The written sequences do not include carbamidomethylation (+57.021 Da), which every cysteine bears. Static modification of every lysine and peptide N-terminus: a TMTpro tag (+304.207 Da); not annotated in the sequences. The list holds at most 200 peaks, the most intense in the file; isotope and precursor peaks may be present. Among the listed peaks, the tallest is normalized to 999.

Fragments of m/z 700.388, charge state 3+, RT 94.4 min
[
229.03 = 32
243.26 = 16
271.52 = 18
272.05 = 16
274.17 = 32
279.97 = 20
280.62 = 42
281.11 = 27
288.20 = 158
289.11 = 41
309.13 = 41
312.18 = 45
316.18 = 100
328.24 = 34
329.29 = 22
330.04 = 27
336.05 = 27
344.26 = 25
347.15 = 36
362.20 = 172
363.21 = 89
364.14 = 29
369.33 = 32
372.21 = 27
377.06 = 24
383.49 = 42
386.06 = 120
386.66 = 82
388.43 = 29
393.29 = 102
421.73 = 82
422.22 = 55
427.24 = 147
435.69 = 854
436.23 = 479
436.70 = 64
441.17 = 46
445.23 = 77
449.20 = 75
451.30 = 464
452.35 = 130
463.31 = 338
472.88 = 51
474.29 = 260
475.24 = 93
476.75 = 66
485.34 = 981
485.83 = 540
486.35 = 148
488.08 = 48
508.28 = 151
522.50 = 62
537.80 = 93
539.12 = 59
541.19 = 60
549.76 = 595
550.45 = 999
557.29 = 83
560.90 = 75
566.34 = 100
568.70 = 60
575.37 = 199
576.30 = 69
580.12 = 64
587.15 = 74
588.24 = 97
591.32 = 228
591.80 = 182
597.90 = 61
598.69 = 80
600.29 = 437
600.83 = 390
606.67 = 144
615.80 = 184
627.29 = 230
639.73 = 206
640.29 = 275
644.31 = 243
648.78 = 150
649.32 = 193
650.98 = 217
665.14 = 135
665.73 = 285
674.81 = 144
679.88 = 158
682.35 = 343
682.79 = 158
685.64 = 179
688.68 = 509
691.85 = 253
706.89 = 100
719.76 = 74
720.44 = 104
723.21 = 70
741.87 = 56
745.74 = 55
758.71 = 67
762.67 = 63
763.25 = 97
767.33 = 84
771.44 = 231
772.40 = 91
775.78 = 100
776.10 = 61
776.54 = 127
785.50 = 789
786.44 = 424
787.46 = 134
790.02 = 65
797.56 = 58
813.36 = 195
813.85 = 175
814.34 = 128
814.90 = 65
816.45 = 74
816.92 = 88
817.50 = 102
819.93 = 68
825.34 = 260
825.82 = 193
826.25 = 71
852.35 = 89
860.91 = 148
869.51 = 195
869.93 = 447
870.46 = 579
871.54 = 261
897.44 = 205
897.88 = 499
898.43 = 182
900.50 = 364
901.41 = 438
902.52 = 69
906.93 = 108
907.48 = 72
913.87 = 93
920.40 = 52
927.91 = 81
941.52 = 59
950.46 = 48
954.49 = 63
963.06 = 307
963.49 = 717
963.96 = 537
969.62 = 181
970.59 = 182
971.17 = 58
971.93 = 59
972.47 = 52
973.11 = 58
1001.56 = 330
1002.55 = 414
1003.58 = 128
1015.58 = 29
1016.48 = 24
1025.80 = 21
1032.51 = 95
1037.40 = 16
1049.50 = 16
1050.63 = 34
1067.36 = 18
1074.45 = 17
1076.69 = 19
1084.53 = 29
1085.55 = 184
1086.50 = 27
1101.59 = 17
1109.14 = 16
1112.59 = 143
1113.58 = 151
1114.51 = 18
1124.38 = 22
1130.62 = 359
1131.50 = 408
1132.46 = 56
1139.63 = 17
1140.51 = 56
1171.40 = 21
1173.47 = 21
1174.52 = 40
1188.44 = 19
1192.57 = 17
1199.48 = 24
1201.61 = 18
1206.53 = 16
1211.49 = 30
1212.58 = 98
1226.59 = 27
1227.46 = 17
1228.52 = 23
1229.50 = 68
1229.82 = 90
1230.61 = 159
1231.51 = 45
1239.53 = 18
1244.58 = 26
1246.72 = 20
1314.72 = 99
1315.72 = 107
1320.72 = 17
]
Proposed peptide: GTPPNVVETDPLTWIR, probability 0.99
Theoretical neutral mass: 2098.1383 Da
Share of listed intensity explained: 28%
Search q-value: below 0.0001
Protein: Mycothiol-dependent maleylpyruvate isomerase metal-binding domain-containing protein (KY5_3890c, A0A291QBG1)
Location: 217-232
Measured neutral mass: 2098.142 Da
Order taken from the database: P3-N5, P11-L12
Fragment assignments: 288.20 (y2) | 362.20 (b1) | 393.29 (y6++) | 463.31 (b2) | 474.29 (y3) | 475.24 (y3 iso1) | 549.76 (b8++) | 575.37 (y4) | 576.30 (y4 iso1) | 600.29 (b9++) | 615.80 (y10++) | 665.14 (y11++) | 771.44 (b5) | 772.40 (b5 iso1) | 785.50 (y6) | 786.44 (y6 iso1) | 813.36 (b13++) | 869.93 (y15++) | 870.46 (b6) | 871.54 (b6 iso1) | 900.50 (y7) | 963.49 (b15++) | 969.62 (b7) | 1001.56 (y8) | 1113.58 (y9-NH3) | 1114.51 (y9-NH3 iso1) | 1130.62 (y9) | 1314.72 (b10)

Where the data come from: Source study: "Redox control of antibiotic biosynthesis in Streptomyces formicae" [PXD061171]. The sample was taken from Streptomyces formicae. Sample conditions: material: whole-cell biomass; medium: SFM agar; time: 5 days growth. The sample was digested using trypsin. MS/MS on Orbitrap Eclipse, fragmentation by CID. Fragment masses are of low resolution, good to about 0.5 m/z.